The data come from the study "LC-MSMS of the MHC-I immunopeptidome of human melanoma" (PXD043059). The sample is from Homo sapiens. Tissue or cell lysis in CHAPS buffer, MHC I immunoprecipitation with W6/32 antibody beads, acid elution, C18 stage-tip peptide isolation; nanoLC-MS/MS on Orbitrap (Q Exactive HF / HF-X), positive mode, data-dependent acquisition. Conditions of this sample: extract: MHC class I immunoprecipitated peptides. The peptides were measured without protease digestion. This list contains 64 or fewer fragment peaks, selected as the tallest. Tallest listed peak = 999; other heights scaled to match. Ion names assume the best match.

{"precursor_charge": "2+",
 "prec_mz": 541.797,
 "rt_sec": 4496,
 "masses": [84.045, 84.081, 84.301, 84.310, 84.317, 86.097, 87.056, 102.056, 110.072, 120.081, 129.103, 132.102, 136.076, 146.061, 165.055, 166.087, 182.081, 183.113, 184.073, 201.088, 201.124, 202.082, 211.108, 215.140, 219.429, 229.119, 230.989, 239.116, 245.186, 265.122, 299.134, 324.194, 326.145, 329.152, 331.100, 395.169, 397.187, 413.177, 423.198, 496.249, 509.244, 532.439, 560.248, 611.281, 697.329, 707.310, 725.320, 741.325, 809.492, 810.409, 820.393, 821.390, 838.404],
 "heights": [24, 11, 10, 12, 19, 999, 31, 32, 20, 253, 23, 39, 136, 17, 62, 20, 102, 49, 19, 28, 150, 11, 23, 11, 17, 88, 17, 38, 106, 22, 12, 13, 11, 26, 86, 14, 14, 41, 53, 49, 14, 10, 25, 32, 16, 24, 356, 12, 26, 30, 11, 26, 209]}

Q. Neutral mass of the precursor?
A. Multiplying (m/z − 1.00728) by 2 gives a neutral mass of 1081.579 Da.

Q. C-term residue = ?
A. L/I (leucine or isoleucine).

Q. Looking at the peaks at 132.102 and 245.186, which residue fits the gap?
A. Observed difference: 113.084. Matching residue: leucine or isoleucine (L/I). Residue mass: 113.084.

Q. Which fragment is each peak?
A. immonium L/I = 86.097, b7 = 725.320, b8 = 838.404, y2 = 245.186, b5 = 496.249, y1 = 132.102, b2 = 239.116, b6 = 611.281, immonium N = 87.056, a8 = 810.409, b8-17 = 821.390, b7-18 = 707.310, immonium H = 110.072, a7 = 697.329, b4 = 397.187, b8-18 = 820.393, b3 = 326.145

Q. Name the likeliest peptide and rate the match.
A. THSAVDNILL
Estimated probability: 99%

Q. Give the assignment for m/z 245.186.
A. Ion: y2. m/z: 245.186. Corresponds to the last 2 residues (LL), charge 1+.

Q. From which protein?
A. DNA replication ATP-dependent helicase/nuclease DNA2 (DNA2, P51530), residues 678 to 687.